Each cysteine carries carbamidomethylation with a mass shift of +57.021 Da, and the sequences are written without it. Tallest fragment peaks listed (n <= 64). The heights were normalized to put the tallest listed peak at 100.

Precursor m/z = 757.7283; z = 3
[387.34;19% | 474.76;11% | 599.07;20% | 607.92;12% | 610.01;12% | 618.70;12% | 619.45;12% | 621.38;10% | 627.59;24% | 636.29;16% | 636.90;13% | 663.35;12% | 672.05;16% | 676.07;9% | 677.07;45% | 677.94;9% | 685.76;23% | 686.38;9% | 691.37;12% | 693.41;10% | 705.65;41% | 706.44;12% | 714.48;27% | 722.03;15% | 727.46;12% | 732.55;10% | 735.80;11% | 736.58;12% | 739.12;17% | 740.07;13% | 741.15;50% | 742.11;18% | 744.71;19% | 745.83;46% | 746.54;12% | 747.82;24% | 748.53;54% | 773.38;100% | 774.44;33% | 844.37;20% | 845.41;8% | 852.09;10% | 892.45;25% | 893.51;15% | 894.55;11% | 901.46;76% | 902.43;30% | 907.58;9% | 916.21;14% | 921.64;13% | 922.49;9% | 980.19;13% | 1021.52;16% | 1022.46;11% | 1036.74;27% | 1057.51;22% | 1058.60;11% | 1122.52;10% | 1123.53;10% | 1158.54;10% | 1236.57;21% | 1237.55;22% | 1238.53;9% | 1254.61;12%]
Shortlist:
1. QAIQQFLHFTGVGAPEQLMR: 0.99
Formula: C102H159N29O28S | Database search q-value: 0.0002 | Source protein: shikimate dehydrogenase (NADP(+)) (KP509_02G050600, A0A8T2VDG0) | Protein positions: 488-507 | Species: Ceratopteris richardii
Fragment ions:
[387.34;19% = y6++ | 474.76;11% = n/a | 599.07;20% = n/a | 607.92;12% = b10++ | 610.01;12% = n/a | 618.70;12% = n/a | 619.45;12% = n/a | 621.38;10% = n/a | 627.59;24% = n/a | 636.29;16% = b11++ | 636.90;13% = n/a | 663.35;12% = n/a | 672.05;16% = n/a | 676.07;9% = n/a | 677.07;45% = b12-H2O++ | 677.94;9% = n/a | 685.76;23% = n/a | 686.38;9% = n/a | 691.37;12% = n/a | 693.41;10% = n/a | 705.65;41% = n/a | 706.44;12% = n/a | 714.48;27% = b13++ | 722.03;15% = y13++ | 727.46;12% = n/a | 732.55;10% = n/a | 735.80;11% = n/a | 736.58;12% = n/a | 739.12;17% = n/a | 740.07;13% = n/a | 741.15;50% = b14-H2O++ | 742.11;18% = n/a | 744.71;19% = n/a | 745.83;46% = n/a | 746.54;12% = n/a | 747.82;24% = n/a | 748.53;54% = n/a | 773.38;100% = y6 | 774.44;33% = y6 M+1 | 844.37;20% = y7 | 845.41;8% = y7 M+1 | 852.09;10% = y15++ | 892.45;25% = n/a | 893.51;15% = n/a | 894.55;11% = n/a | 901.46;76% = y8 | 902.43;30% = y8 M+1 | 907.58;9% = n/a | 916.21;14% = y16++ | 921.64;13% = n/a | 922.49;9% = n/a | 980.19;13% = y17++ | 1021.52;16% = n/a | 1022.46;11% = n/a | 1036.74;27% = y18++ | 1057.51;22% = y10 | 1058.60;11% = y10 M+1 | 1122.52;10% = n/a | 1123.53;10% = n/a | 1158.54;10% = y11 | 1236.57;21% = n/a | 1237.55;22% = n/a | 1238.53;9% = n/a | 1254.61;12% = n/a]

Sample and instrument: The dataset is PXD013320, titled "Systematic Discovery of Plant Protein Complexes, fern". The sample analysed here came from Ceratopteris richardii. Sample conditions: run type: fraction series; material: frond extract; extract: native extract, size exclusion chromatography. For digestion, trypsin was used. The peptides were measured on Orbitrap Fusion. The fragment scans are low resolution (about ±0.5 m/z).